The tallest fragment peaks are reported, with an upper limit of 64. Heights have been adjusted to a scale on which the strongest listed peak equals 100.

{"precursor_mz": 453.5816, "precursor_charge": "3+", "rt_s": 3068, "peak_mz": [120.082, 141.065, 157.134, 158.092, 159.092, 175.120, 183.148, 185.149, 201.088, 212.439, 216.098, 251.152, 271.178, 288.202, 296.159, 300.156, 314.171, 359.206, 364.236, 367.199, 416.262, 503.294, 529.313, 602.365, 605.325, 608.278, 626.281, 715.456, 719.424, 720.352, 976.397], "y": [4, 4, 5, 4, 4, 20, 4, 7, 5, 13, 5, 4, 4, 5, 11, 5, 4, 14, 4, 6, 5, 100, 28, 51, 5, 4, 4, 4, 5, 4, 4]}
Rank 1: EALADGSLVSQLR
Certainty: almost certain, 99%
Modified residues: none; Bond coverage: 8 of 12; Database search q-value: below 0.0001; Residues the ladder does not order: E1-A2, A4-S7
Fragment matches:
m/z 158.092: y1-NH3
m/z 175.120: y1
m/z 201.088: b2
m/z 216.098: internal SQ
m/z 271.178: y2-NH3
m/z 288.202: y2
m/z 296.159: b3-H2O
m/z 300.156: internal LAD
m/z 314.171: b3
m/z 367.199: b4-H2O
m/z 416.262: y3
m/z 503.294: y4
m/z 602.365: y5
m/z 626.281: b7-H2O
m/z 715.456: y6

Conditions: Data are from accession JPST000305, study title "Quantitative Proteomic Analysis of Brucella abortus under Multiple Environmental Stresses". The sample is from Brucella abortus. Experimental condition: strain: 104-M; material: cells. Protein cleavage by trypsin. The experiment used Q Exactive as its mass spectrometer.